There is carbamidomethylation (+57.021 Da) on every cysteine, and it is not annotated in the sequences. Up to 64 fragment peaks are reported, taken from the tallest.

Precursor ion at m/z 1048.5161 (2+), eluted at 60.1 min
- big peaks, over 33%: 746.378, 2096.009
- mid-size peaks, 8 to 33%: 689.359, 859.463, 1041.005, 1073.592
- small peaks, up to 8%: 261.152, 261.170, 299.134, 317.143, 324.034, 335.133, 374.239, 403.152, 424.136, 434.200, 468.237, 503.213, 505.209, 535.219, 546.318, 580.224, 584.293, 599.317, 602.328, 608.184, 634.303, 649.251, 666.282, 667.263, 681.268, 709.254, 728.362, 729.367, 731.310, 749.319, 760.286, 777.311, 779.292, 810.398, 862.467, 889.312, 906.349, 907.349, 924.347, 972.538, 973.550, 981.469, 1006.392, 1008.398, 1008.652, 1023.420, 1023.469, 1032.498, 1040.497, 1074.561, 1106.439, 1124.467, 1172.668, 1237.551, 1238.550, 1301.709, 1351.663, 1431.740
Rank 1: TNTADYEEVTLIGSGGNINK (confidence 0.99)
PTMs: none
Formula: C88H142N24O35
Theoretical neutral mass: 2095.0069 Da
Precursor error: +5.1 ppm
Share of listed intensity explained: 75%
Backbone bonds with an ion: 13 of 19
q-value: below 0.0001
Species: Flavobacterium johnsoniae
Measured neutral mass: 2095.018 Da
Peak labels:
2096.009 → precursor
746.378 → y8
1073.592 → y11
859.463 → y9
689.359 → y7
1301.709 → y13
317.143 → b3
602.328 → y6
924.347 → b8
1023.420 → b9
1124.467 → b10
1172.668 → y12
649.251 → b6-NH3
503.213 → b5
1006.392 → b9-NH3
777.311 → b7-H2O
1238.550 → b11 iso1
299.134 → b3-H2O
1237.551 → b11
666.282 → b6
972.538 → y10
374.239 → y3
729.367 → y8-NH3
907.349 → b8-NH3
261.152 → y2
906.349 → b8-H2O
728.362 → y8-H2O

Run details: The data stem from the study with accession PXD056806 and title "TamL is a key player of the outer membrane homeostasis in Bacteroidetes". The sample was taken from Flavobacterium johnsoniae. Conditions of this sample: medium: CYE medium. Proteolytic enzyme: trypsin. The instrument in this experiment was timsTOF Pro.